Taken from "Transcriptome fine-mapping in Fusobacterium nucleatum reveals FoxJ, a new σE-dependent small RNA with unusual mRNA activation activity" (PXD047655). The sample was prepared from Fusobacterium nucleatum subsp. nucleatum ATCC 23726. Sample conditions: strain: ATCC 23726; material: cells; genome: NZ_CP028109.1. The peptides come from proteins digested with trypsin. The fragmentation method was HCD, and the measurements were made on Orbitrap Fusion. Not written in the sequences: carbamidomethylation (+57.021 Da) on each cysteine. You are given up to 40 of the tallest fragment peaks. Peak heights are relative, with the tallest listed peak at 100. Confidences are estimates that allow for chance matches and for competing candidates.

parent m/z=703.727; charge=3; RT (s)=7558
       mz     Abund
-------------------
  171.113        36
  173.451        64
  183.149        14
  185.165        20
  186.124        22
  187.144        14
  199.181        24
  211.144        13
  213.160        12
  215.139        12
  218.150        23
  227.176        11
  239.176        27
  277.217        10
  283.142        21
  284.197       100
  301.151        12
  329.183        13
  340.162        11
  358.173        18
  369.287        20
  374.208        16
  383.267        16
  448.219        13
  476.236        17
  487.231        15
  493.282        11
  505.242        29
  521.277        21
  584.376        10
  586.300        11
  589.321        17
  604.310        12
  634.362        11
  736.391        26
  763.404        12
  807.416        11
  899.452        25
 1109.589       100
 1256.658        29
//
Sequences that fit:
1. IGLIVGN(+0.98)GKFPLYFIEEAK (confidence 0.95)
Mods: deamidation on N7 | Molecular formula: C102H157N21O27 | Intensity explained: 70% | Bond coverage: 10 of 18 | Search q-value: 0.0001 | Protein: Septum site-determining protein MinC (HMPREF0397_0240, D5RAK5)
Peak annotations:
ion	m/z
y2	218.150
y4	476.236
y5	589.321
y6	736.391
y7	899.452
y9	1109.589
y10	1256.658
y14++	807.416
b2	171.113
b3	284.197
y3-H2O	329.183
int(PL-CO)	183.149
int(IV-CO)	185.165
int(GK)	186.124
int(LI-CO)	199.181
int(PL)	211.144
int(IV)	213.160
int(LI)	227.176
int(N(+0.98)GK)	301.151
int(GN(+0.98)GK)	358.173
int(PLY)	374.208
int(GLIV)	383.267
int(N(+0.98)GKF)	448.219
int(FPLY)	521.277
int(PLYFI)	634.362
int(PLYFIE)	763.404